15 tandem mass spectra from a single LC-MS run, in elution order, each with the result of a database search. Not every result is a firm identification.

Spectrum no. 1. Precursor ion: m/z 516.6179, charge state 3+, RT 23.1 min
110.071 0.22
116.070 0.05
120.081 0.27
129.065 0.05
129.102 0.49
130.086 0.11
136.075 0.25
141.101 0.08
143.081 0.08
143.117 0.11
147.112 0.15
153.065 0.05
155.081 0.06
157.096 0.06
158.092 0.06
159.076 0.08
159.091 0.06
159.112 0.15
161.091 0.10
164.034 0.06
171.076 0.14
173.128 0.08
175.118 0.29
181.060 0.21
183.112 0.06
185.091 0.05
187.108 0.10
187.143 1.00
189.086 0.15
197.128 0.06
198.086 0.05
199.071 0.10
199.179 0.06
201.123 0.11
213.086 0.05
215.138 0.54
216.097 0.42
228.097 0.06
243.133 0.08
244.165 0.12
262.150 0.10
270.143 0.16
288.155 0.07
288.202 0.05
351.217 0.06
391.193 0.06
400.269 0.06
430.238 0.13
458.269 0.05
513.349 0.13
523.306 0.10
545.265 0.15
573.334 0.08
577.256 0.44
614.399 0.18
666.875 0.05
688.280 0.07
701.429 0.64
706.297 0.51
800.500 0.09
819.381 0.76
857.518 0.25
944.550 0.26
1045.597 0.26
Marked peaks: y1 147.112; y2 244.165; y3 400.269; y4 513.349; y5 614.399; y6 701.429; y6^2+ 351.217; y7 800.500; y8 857.518; y9 944.550; y10 1045.597; y10^2+ 523.306; y13^2+ 666.875; b2 216.097; y1-18 129.102; y1-17 130.086; b2-18 198.086; b2-17 199.071; internal-TSV-18 270.143; internal-TSV 288.155; internal-STLR 458.269
Plausible peptides:
#1 SQTSVTSGVSTLRPK (prob. 99%)
Precursor mass error: +0.2 ppm
Observed mass: 1546.832 Da

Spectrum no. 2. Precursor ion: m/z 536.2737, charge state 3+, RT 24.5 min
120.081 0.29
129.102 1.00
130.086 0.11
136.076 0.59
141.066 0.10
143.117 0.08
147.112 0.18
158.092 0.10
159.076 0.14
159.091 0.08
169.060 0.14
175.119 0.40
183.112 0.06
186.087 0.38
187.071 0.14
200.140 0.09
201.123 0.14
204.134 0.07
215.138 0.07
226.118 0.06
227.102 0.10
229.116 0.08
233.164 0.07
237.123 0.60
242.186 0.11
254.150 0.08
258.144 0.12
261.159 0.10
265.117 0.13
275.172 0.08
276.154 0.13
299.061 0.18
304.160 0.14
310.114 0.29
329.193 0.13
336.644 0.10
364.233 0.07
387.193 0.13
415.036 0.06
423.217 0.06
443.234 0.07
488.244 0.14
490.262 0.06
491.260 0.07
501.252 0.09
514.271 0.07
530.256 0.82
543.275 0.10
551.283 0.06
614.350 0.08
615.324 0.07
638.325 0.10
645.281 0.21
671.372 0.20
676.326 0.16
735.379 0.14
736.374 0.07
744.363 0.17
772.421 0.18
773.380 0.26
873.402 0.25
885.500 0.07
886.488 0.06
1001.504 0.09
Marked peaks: none
Plausible peptides: no reliable match
Observed mass: 1605.799 Da

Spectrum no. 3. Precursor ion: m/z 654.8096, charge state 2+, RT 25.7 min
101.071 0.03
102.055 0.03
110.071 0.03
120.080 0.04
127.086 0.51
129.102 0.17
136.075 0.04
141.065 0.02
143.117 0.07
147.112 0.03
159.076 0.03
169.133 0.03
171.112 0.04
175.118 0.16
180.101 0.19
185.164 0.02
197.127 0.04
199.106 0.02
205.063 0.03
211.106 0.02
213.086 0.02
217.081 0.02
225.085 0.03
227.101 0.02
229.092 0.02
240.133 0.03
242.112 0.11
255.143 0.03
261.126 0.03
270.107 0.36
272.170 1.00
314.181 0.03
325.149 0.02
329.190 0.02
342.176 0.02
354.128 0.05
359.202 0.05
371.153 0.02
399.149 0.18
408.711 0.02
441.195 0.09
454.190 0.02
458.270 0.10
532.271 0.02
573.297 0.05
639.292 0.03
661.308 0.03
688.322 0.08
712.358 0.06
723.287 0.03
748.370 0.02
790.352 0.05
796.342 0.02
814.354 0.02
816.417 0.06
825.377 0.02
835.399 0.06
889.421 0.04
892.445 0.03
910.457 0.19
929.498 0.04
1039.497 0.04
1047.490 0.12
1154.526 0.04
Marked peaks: y1 175.118; y4 532.271; y5 661.308; y6 790.352; y7 889.421; y9 1047.490; b2 261.126; b2-64 197.127; immonium E 102.055
Plausible peptides:
#1 IM[Oxidation]GTVEEEVER picked at isotope +1 (prob. 65%)
Observed mass: 1307.605 Da (M+1 peak)

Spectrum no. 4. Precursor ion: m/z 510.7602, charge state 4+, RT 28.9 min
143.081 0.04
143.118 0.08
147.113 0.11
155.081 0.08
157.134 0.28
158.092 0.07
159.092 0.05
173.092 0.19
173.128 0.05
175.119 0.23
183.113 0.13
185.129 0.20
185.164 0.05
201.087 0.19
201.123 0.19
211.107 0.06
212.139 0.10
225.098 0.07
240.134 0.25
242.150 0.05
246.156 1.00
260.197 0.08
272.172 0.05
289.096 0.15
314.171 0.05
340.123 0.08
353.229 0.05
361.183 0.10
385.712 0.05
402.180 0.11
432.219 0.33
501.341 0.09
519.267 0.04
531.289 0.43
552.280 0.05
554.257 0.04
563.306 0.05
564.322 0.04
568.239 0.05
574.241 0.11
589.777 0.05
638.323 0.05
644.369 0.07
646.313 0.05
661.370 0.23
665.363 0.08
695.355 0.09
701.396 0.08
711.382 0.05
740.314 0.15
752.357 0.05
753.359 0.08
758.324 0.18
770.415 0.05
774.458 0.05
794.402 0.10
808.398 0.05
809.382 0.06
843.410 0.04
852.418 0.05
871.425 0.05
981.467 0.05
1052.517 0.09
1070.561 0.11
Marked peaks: y1 175.119; y2 246.156; y3 361.183; y4 432.219; y5 531.289; y6 644.369; y7 701.396; b2 185.129; b3 314.171; b7 809.382; y1-17 158.092; y8-18 770.415; y8-18^2+ 385.712; b11-18^2+ 552.280; a2 157.134; internal-AA 143.081; internal-AE-28 173.092; internal-AE 201.087; internal-IGA 242.150
Plausible peptides:
#1 IAEVDSH[Carbamidomethyl]IGAAMSGLVADAR (prob. 15%)
#2 IAEVD[Carbamidomethyl]SHIGAAMSGLVADAR (prob. 10%)
#3 IAEVDSHIGAAM[Carbamidomethyl]SGLVADAR (prob. 5%)
Observed mass: 2039.012 Da

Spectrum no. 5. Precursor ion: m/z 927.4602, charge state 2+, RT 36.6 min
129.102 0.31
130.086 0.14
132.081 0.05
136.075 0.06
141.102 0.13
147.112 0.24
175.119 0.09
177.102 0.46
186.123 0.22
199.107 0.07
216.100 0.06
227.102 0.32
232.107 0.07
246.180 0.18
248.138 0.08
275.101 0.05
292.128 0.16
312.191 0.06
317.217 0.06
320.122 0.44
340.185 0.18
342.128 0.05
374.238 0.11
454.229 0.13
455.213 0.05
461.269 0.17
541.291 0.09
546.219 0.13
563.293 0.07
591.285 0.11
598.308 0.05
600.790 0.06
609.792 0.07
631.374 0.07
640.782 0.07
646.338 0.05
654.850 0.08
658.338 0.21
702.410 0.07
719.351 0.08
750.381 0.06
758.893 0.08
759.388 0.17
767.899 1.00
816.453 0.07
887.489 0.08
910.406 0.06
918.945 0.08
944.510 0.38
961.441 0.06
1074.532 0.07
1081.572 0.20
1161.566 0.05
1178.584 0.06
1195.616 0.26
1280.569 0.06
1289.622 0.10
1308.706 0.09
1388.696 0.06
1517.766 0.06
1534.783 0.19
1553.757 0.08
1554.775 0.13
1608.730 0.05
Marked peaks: y1 147.112; y2 246.180; y3 317.217; y4 374.238; y5 461.269; y7 631.374; y8 702.410; y9 816.453; y10 887.489; y11 944.510; y12 1081.572; y12^2+ 541.291; y13 1195.616; y13^2+ 598.308; y14 1308.706; y14^2+ 654.850; y16 1534.783; y16^2+ 767.899; b2 320.122; b4 546.219; b7 910.406; b12 1280.569; b12^2+ 640.782; b16 1608.730; y1-18 129.102; y1-17 130.086; y13-17 1178.584; y14-17^2+ 646.338; y16-17 1517.766; y16-18^2+ 758.893; y16-17^2+ 759.388; a1 177.102; a2 292.128; precursor-17^2+ 918.945; internal-PE-28 199.107; internal-PE 227.102; internal-PEI 340.185; internal-DPE 342.128; internal-PEIN 454.229; internal-DPEI 455.213; internal-PEINH 591.285
Plausible peptides:
#1 [Carbamidomethyl]-FDPEINHGANAGLSGAVK (prob. 60%)
#2 FD[Carbamidomethyl]PEINHGANAGLSGAVK (prob. 10%)
Observed mass: 1852.906 Da

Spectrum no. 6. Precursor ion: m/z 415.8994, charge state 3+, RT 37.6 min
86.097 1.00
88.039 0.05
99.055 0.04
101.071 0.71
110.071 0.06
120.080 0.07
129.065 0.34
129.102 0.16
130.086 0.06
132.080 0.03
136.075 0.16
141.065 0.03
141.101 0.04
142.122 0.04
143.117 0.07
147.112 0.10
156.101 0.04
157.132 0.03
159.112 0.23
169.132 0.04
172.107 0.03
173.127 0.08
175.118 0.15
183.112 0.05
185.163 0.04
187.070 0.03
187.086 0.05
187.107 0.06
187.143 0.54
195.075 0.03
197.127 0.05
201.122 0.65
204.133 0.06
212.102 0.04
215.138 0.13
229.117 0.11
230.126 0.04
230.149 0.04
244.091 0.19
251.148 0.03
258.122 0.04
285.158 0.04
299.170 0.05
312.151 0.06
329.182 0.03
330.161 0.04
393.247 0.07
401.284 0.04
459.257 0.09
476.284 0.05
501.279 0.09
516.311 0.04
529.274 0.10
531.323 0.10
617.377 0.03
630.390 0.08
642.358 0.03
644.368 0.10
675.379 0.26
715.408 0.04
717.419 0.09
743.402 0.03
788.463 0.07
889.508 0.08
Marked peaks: y1 147.112; y3^2+ 173.127; y4 476.284; y6 675.379; y7 788.463; y8 889.508; b2 129.065; b3 244.091; y1-18 129.102; y1-17 130.086; y4-17 459.257; a2 101.071; internal-AD 187.070; internal-IT-28 187.143; internal-IT-18 197.127; internal-DI-28 201.122; internal-IT 215.138; internal-DI 229.117; internal-DIT-18 312.151; internal-DIT 330.161; immonium L/I 86.097; immonium D 88.039
Plausible peptides:
#1 GADITIAQMVVK (prob. 75%)
Observed mass: 1244.676 Da

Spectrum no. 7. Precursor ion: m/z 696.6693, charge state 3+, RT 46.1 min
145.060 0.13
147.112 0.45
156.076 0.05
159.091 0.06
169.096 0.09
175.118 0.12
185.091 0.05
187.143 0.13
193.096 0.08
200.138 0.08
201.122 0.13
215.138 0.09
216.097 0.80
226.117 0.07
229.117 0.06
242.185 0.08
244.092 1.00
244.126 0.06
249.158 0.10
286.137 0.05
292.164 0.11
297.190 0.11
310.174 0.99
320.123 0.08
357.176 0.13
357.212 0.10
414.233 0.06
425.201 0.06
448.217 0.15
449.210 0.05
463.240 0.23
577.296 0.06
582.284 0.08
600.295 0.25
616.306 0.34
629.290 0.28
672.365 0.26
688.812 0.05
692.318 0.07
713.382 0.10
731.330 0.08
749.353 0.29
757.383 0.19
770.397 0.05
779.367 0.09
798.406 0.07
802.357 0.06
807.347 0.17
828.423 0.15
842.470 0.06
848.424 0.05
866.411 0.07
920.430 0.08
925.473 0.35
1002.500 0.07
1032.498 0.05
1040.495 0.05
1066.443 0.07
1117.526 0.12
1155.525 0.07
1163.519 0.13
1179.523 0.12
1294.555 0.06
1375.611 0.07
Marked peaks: y1 147.112; y2 310.174; y3 425.201; y5 629.290; y6 757.383; y7 828.423; y8 925.473; y8^2+ 463.240; y9 1040.495; y10 1155.525; y12 1375.611; y14^2+ 802.357; y15^2+ 866.411; b2 244.092; b3 357.176; b5 600.295; b6 713.382; b7 770.397; b10 1163.519; y2-18 292.164; b5-18 582.284; a1 145.060; a2 216.097; internal-PA 169.096; internal-AK 200.138; internal-DI-28 201.122; internal-DI 229.117; internal-IK 242.185; internal-KD 244.126; internal-DIG 286.137; internal-PAK 297.190; internal-GFD 320.123; internal-IKD 357.212; internal-KDIG 414.233; internal-KGFD 448.217; internal-PAKGFD 616.306
Plausible peptides:
#1 [Carbamidomethyl]-DAIKDIGYDDPAKGFDYK (prob. 70%)
#2 D[Carbamidomethyl]AIKDIGYDDPAKGFDYK (prob. 5%)
Observed mass: 2086.986 Da

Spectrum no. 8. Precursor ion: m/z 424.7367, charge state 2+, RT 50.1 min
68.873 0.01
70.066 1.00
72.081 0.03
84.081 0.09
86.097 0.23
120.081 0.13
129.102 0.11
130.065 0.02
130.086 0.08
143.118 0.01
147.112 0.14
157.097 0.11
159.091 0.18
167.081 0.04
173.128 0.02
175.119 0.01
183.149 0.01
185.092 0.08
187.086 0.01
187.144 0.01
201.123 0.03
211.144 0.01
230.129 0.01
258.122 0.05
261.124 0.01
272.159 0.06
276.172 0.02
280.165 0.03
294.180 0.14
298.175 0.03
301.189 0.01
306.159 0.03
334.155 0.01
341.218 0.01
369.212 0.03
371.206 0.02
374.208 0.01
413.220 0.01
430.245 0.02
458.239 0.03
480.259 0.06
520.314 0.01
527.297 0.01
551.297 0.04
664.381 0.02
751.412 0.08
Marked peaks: y1 147.112; y2 294.180; y3 480.259; y4 551.297; y5 664.381; y6 751.412; b2 185.092; b3 298.175; b4 369.212; y1-18 129.102; y1-17 130.086; y2-18 276.172; b2-18 167.081; b3-18 280.165; a2 157.097; a4 341.218; internal-SL-28 173.128; internal-SL 201.123; internal-AW-28 230.129; internal-AW 258.122; internal-SLA 272.159; internal-WF-28 306.159; internal-WF 334.155; internal-LAW 371.206; internal-SLAW 458.239; immonium P 70.066; immonium K-17 84.081; immonium L/I 86.097; immonium F 120.081; immonium W 159.091
Plausible peptides:
#1 PSLAWFK (prob. 99%)
Precursor mass error: -0.4 ppm
Observed mass: 847.459 Da

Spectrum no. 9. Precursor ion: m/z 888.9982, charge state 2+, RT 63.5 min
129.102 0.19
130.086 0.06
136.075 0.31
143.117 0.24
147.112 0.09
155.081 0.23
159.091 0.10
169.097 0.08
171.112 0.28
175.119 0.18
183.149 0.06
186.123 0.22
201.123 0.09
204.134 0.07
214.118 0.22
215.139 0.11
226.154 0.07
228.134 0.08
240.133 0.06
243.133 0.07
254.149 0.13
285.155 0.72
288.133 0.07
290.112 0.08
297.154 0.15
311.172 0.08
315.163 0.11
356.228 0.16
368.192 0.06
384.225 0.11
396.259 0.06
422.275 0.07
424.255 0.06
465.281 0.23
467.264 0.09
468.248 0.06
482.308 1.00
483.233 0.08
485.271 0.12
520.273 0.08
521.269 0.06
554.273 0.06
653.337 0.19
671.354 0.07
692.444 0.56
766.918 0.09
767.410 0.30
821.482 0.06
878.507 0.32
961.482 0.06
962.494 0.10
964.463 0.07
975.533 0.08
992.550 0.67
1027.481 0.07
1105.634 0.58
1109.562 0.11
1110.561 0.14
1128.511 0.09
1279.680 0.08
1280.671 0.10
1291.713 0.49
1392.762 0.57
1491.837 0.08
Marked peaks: y1 175.119; y4 482.308; y6 692.444; y7 821.482; y8 878.507; y9 992.550; y10 1105.634; y11 1291.713; y12 1392.762; y13 1491.837; b2 171.112; b3 285.155; b4 384.225; b5 485.271; b6 671.354; y4-17 465.281; y9-17 975.533; b5-18 467.264; b5-17 468.248; b6-18 653.337; b7-17 767.410; a2 143.117; a4 356.228; internal-VN-28 186.123; internal-VT 201.123; internal-VN 214.118; internal-IN 228.134; internal-TW 288.133; internal-NVT-18 297.154; internal-NVT 315.163; immonium W 159.091
Plausible peptides:
#1 AVNVTWINGEPIPPLR picked at isotope +1 (prob. 99%)
Observed mass: 1775.982 Da (M+1 peak)

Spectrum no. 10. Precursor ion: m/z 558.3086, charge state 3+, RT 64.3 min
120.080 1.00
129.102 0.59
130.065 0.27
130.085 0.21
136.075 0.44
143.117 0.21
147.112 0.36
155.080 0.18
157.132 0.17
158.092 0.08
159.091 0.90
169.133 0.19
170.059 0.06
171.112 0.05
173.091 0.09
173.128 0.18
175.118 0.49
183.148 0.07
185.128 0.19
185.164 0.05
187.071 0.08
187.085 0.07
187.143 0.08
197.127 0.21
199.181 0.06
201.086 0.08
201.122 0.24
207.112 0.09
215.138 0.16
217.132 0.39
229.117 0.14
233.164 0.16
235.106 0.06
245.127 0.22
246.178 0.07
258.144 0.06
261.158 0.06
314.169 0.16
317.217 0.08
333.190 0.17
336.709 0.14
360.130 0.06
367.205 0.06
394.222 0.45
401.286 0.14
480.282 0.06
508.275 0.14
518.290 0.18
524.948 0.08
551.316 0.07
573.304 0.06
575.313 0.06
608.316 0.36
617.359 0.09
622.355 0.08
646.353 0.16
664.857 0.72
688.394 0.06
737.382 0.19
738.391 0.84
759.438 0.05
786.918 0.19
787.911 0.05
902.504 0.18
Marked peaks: y1 175.118; y3 401.286; y5^2+ 336.709; y6^2+ 394.222; y8^2+ 508.275; y10^2+ 608.316; y11^2+ 664.857; y12^2+ 738.391; y13^2+ 786.918; y13^3+ 524.948; b2 197.127; y1-17 158.092; a2 169.133; internal-LAE 314.169; immonium F 120.080
Plausible peptides:
#1 VPFLAELDDRDLLR picked at isotope +1 (prob. 99%)
Observed mass: 1671.904 Da (M+1 peak)

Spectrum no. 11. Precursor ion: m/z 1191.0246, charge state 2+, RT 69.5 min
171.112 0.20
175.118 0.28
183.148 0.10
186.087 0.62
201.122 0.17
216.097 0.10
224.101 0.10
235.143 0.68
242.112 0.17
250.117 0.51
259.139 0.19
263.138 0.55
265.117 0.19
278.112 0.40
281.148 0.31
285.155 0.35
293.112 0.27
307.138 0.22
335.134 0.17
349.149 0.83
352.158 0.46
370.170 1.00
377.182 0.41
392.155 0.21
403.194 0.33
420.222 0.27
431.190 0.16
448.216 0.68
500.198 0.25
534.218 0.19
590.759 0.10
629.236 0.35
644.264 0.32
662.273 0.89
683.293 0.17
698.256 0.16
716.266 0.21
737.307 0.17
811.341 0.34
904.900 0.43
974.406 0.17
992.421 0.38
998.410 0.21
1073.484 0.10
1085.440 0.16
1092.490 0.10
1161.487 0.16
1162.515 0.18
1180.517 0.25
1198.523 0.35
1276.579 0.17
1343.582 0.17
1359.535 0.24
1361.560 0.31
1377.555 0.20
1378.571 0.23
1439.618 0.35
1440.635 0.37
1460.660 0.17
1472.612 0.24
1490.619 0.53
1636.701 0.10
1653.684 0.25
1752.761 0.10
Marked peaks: y2 281.148; b2 293.112; b5 534.218; b6 662.273; b13 1490.619; b14 1653.684; b15 1752.761; y2-18 263.138; b6-18 644.264; b12-18 1359.535; b13-18 1472.612; a2 265.117; internal-PGS-18 224.101; internal-PGS 242.112; internal-VAN 285.155; internal-ANY 349.149; internal-PGSQ 370.170; internal-NYV 377.182; internal-YVAN 448.216; internal-PSE[Carbamidomethyl]E 500.198; internal-PSE[Carbamidomethyl]EE 629.236; internal-PSE[Carbamidomethyl]EES 716.266
Plausible peptides:
#1 YEPGSQPSE[Carbamidomethyl]EESLYVANYVY (prob. 15%)
#2 YEPGSQPSEE[Carbamidomethyl]ESLYVANYVY (prob. 10%)
#3 YEPGSQPSEEE[Carbamidomethyl]SLYVANYVY (prob. 10%)
Observed mass: 2380.035 Da

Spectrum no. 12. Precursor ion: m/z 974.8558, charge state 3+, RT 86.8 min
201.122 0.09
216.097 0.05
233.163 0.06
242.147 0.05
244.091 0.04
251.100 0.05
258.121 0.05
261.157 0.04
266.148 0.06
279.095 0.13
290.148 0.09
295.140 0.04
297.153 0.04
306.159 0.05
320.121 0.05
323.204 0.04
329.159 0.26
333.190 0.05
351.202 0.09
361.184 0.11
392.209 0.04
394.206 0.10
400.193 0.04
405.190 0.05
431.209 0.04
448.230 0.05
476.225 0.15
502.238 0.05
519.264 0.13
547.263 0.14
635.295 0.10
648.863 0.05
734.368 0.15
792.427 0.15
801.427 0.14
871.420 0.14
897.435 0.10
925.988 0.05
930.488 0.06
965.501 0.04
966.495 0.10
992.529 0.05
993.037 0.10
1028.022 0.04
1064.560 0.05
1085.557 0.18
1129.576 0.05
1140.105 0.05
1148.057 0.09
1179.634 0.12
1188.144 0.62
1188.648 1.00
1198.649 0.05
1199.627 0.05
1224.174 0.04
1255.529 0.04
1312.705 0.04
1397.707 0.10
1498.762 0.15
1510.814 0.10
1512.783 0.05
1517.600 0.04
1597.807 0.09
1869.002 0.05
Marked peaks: y4 392.209; y6 635.295; y7 734.368; y8 871.420; y10 1085.557; y11 1198.649; y14 1510.814; y18 1869.002; y23^2+ 1188.144; b3 329.159; b4 476.225; b5 547.263; y9-18 966.495; y18-18^2+ 925.988; y23-17^2+ 1179.634; b23-17^2+ 1199.627; a4 448.230; internal-APP 266.148; internal-PAQ 297.153; internal-PPAQ 394.206; internal-AWF 405.190; y23^2+ 13C 1188.648
Plausible peptides:
#1 AAWFAPPAQLGTTVAQLLTLHVQDASSK picked at isotope +1 (prob. 85%)
Observed mass: 2921.546 Da (M+1 peak)

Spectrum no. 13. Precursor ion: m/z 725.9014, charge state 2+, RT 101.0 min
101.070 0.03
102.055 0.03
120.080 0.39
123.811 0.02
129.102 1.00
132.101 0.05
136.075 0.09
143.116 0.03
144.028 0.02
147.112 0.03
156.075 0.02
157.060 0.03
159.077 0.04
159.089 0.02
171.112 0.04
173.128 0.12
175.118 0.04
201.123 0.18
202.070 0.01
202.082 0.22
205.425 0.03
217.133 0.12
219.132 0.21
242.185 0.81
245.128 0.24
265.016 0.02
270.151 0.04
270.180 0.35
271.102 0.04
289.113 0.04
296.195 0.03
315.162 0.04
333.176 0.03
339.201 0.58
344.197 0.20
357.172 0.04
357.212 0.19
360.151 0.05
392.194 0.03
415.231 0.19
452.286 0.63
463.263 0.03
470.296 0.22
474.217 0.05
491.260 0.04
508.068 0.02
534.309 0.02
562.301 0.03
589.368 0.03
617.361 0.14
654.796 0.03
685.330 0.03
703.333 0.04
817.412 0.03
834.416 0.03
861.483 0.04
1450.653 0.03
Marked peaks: y1 132.101; y2 219.132; y3 333.176; b2 270.180; b3 357.212; b4 470.296; b5 617.361; b7 861.483; y2-18 201.123; y3-18 315.162; y5-17 474.217; y8-17 817.412; b3-18 339.201; b4-18 452.286; a1 129.102; a2 242.185; a5 589.368; internal-VA-28 143.116; internal-AS 159.077; internal-VA 171.112; internal-SN 202.082; internal-FP-28 217.133; internal-FP 245.128; internal-SNS-18 271.102; internal-SNS 289.113; internal-PFV 344.197; internal-ASNS 360.151; internal-FPF 392.194; internal-PFVA 415.231; internal-FPFV 491.260; immonium F 120.080
Plausible peptides:
#1 [Carbamidomethyl]-VLSLFPFVASNSI (prob. 75%)
Observed mass: 1449.788 Da

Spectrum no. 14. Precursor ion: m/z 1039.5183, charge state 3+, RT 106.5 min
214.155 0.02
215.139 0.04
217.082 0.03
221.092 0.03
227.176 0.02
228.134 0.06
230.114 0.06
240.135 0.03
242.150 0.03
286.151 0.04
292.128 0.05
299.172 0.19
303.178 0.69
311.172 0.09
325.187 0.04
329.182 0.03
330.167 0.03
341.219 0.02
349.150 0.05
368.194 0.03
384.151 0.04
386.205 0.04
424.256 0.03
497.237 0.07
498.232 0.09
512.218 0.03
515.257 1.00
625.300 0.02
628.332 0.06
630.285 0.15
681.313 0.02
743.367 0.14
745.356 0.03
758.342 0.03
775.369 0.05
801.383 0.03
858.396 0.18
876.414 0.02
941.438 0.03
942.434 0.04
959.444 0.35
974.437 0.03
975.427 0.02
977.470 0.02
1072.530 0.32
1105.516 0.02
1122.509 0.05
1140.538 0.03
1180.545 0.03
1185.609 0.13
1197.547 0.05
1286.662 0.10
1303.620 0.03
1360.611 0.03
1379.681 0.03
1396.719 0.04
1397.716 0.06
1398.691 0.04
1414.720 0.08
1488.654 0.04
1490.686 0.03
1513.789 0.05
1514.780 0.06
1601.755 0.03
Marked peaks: y2 303.178; y4 515.257; y5 630.285; y6 743.367; y7 858.396; y8 959.444; y9 1072.530; y10 1185.609; y11 1286.662; y12 1414.720; y13 1513.789; b3 299.172; b4 386.205; b6 628.332; b7 775.369; b8 876.414; b9 977.470; b11 1197.547; b12 1360.611; b14 1601.755; y2-17 286.151; y4-17 498.232; y8-18 941.438; y12-18 1396.719; b4-18 368.194; b5-18 497.237; b7-17 758.342; b10-18 1122.509; internal-QI-28 214.155; internal-TL 215.139; internal-SE 217.082; internal-YG 221.092; internal-LI 227.176; internal-VQ 228.134; internal-QT 230.114; internal-QI 242.150; internal-YQ 292.128; internal-VQT-18 311.172; internal-VQT 329.182; internal-LSE 330.167; internal-QIV 341.219; internal-GYQ 349.150; internal-YGYQ 512.218; y8-18 13C 942.434; y12-18 13C 1397.716; y13 13C 1514.780
Plausible peptides:
#1 NALSEIM[Oxidation]TTYGYQIVQTLITDLDPDQR picked at isotope +2 (prob. 99%)
Observed mass: 3115.533 Da (M+2 peak)

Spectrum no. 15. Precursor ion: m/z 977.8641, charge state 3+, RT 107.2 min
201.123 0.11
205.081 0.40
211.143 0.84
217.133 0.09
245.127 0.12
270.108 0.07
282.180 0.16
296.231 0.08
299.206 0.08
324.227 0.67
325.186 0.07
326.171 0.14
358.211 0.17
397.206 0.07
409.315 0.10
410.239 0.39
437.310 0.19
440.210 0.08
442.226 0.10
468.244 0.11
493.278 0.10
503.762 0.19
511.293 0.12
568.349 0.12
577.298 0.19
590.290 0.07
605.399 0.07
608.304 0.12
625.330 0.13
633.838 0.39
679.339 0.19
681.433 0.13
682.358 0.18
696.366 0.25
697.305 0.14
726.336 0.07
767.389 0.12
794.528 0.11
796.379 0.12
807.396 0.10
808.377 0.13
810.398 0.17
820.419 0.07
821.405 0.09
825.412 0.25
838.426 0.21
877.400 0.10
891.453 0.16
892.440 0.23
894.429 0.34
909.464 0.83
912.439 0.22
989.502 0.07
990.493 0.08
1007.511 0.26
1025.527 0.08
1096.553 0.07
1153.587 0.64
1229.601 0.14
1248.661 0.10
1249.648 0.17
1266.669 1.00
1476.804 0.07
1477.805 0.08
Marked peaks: y2 205.081; y12 1229.601; b4 442.226; b7 767.389; b8 838.426; b9 909.464; b11 1153.587; b12 1266.669; b14 1476.804; b8-18 820.419; b8-17 821.405; b9-18 891.453; b9-17 892.440; b12-18 1248.661; b12-17 1249.648; internal-LPA 282.180; internal-LPL 324.227; internal-NPL 325.186; internal-PLD 326.171; internal-PFL 358.211; internal-PLDA 397.206; internal-PALQ 410.239; internal-LPLL 437.310; internal-DNPL 440.210; internal-PLDAA 468.244; internal-PFLPL 568.349; internal-PLLLPA 605.399; internal-PALQTN 625.330; internal-PFLPLL 681.433; b14 13C 1477.805
Plausible peptides:
#1 LVDNPLDAAPFLPLLLPALQTNAESIAD (prob. 90%)
Precursor mass error: +2.2 ppm
Observed mass: 2930.570 Da
Specificity: one end was not made by the enzyme

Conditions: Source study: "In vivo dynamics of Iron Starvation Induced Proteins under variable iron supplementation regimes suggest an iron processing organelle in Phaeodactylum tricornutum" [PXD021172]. The sample comes from Phaeodactylum tricornutum. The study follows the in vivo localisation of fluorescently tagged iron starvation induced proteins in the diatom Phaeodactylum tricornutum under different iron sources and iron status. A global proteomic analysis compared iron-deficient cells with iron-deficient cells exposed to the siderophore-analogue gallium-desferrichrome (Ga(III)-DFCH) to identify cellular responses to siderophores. Sample details: material: cells. Peptides were generated by digestion with trypsin. These spectra were measured on Q Exactive Plus.